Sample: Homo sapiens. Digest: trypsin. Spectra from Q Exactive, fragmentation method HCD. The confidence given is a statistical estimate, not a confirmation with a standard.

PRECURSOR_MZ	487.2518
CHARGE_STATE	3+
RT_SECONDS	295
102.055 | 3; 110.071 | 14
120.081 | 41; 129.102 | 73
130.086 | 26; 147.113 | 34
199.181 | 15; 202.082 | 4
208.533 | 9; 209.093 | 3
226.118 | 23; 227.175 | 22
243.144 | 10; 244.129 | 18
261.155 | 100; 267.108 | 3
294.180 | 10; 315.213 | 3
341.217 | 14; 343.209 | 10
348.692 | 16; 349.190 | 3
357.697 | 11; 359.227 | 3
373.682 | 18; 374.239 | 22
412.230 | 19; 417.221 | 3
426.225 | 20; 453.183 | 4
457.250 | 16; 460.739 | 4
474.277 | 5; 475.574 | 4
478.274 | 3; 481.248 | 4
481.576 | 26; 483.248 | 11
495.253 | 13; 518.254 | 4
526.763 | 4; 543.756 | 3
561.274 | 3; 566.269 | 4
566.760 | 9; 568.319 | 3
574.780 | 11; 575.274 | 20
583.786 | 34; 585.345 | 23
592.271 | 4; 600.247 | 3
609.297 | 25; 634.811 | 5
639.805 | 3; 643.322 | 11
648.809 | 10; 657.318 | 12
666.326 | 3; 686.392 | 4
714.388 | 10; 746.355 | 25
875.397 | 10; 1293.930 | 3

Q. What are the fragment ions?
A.
ion	m/z
y1	147.11
y2	294.18
y4	495.25
y5	609.30
y6	746.36
y6^2	373.68
y7	875.40
b3	343.21
b4	457.25
b5	585.35
b6	714.39
b6^2	357.70
b7^2	426.23
b8^2	483.25
b9^2	526.76
b10^2	583.79
b11^2	657.32
y1-H2O	129.10
y1-NH3	130.09
y5-NH3	592.27
y11-H2O^2	643.32
b5-NH3	568.32
b6-H2O^2	348.69
b7-H2O^2	417.22
b9-NH3^2	518.25
b10-H2O^2	574.78
b10-NH3^2	575.27
b11-NH3^2	648.81
a3	315.21
a6	686.39
prec-H2O^3	481.25
prec-NH3^3	481.58
int. NS	202.08
int. NK	243.14
int. EH	267.11
int. HNSN	453.18
imm(E)	102.06
imm(H)	110.07
imm(F)	120.08

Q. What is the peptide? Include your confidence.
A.
1) RSVNKEHNSNFK [0.99]

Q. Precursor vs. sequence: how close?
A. With a calculated m/z of 487.2515, the error comes to +0.5 ppm.

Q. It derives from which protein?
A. Beta-sarcoglycan (SGCB, Q16585), residues 30 to 41.